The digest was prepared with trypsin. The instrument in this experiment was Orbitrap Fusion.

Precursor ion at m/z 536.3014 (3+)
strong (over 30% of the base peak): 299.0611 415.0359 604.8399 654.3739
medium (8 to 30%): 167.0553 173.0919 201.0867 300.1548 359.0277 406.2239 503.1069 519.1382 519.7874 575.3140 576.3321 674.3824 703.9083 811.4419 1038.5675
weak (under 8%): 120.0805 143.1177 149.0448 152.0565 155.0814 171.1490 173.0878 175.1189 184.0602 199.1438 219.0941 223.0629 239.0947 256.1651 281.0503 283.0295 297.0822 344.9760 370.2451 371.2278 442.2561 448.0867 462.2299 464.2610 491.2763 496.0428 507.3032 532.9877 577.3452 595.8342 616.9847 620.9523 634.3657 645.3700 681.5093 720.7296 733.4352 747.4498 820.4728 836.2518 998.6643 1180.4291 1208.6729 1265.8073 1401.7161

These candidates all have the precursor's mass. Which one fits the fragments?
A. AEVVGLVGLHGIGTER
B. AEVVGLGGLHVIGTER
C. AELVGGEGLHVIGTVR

The answer is AEVVGLGGLHVIGTER, option B.

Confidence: near certain, 99%
Ion assignments: 604.8399 (y(12)²⁺); 654.3739 (y(13)²⁺); 201.0867 (b(2)); 173.0919 (a(2)); 703.9083 (y(14)²⁺); 519.7874 (y(10)²⁺); 575.3140 (y(5)); 300.1548 (b(3)); 674.3824 (y(6)); 811.4419 (y(7)); 576.3321 (y(11)²⁺); 406.2239 (y(7)²⁺); 1038.5675 (y(10)); 171.1490 (VV-CO internal); 462.2299 (y(4)); 595.8342 (y(12)-H2O²⁺); 199.1438 (VV internal); 256.1651 (VVG internal); 645.3700 (y(13)-H2O²⁺); 175.1189 (y(1)); 371.2278 (VIGT internal); 1208.6729 (y(12)); 491.2763 (y(9)²⁺)